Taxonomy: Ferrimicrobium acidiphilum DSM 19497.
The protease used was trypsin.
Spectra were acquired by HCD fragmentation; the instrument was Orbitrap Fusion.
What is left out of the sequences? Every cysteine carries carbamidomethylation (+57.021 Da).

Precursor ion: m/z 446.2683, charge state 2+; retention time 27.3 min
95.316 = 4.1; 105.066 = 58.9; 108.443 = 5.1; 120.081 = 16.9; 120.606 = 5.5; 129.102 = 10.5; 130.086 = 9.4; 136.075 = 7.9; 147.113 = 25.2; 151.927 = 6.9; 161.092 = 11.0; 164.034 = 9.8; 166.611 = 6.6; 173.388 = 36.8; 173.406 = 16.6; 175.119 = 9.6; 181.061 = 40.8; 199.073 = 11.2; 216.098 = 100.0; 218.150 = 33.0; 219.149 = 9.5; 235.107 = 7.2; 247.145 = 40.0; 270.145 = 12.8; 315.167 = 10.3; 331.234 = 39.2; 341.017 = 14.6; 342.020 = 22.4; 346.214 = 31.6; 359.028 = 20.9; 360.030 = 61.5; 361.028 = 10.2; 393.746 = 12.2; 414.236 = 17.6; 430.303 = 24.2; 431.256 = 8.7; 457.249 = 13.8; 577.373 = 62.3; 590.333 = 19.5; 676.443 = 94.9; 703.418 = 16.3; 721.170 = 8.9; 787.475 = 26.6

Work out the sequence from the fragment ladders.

Precursor m/z 446.2683, charge 2+, neutral mass 890.522 Da.

y ladder as read from the C-terminus, with water plus a proton (19.018) as the base:
y1 147.113: +128.095 = K
y2 218.150: +71.037 = A
y3 331.234: +113.084 = L/I
y4 430.303: +99.069 = V
y5 577.373: +147.070 = F
y6 676.443: +99.070 = V
Intact peptide (MH+) less the final y ion: 215.09 = tentatively N + T, or Q + S, order unknown

Beginning at a proton (1.007), read the b ions from the N-terminus:
b2 216.098: +215.091 = tentatively N + T, or Q + S, order unknown
b3 315.167: +99.069 = V

Putting the steps together: [215.091 Da]VFVLAK. This is not a full sequence. Leu and Ile weigh the same, so both are written L.

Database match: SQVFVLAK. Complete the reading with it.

SQ accounts for the 215.091 gap (calc. 215.091).
Peptide mass: 890.523 Da (calculated).

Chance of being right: 99%
Peaks accounted for: 120.081 imm. F | 129.102 y1-H2O | 130.086 y1-NH3 | 147.113 y1 | 199.073 b2-NH3 | 216.098 b2 | 218.150 y2 | 219.149 internal VF-CO | 247.145 internal VF | 315.167 b3 | 331.234 y3 | 346.214 internal VFV | 430.303 y4 | 577.373 y5 | 676.443 y6 | 787.475 y7-NH3